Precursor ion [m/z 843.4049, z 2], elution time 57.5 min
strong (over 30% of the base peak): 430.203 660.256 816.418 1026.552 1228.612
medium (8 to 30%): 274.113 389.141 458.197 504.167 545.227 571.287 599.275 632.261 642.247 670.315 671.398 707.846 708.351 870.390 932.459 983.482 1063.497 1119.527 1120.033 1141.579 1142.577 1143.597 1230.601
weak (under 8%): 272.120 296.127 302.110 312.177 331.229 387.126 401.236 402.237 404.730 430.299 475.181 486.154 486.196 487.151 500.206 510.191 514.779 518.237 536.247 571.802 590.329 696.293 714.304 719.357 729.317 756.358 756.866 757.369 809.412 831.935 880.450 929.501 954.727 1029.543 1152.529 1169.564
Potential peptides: {"GVDWSDPLPEC(cam)VIAK": "99%"}
PTMs: carbamidomethylation on C11 | Bonds covered: 9 of 14 | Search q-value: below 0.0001 | Order not shown by the fragments: G1-D3, P9-E10, I13-K15
Fragment matches: 272.120 is b3, 274.113 is internal WS, 302.110 is internal DW, 331.229 is y3, 387.126 is internal PEC(cam), 389.141 is internal DWS, 430.203 is a4, 430.299 is y4, 458.197 is b4, 486.196 is internal PEC(cam)V, 504.167 is internal DWSD, 545.227 is b5, 571.287 is y10(2+), 590.329 is y5, 599.275 is internal PEC(cam)VI, 632.261 is a6, 642.247 is b6-18, 660.256 is b6, 670.315 is internal PEC(cam)VIA, 707.846 is y12(2+), 708.351 is y12(2+) iso1, 756.358 is y13-18(2+), 756.866 is y13-18(2+) iso1, 757.369 is y13-18(2+) iso2, 816.418 is y7, 870.390 is b8, 929.501 is y8, 1026.552 is y9, 1141.579 is y10, 1142.577 is y10 iso1, 1228.612 is y11

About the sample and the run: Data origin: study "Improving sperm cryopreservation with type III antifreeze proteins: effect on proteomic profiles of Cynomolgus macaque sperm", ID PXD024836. Experimental condition: organism: Macaca fascicularis; material: sperm. enzyme=trypsin. Measured on timsTOF Pro.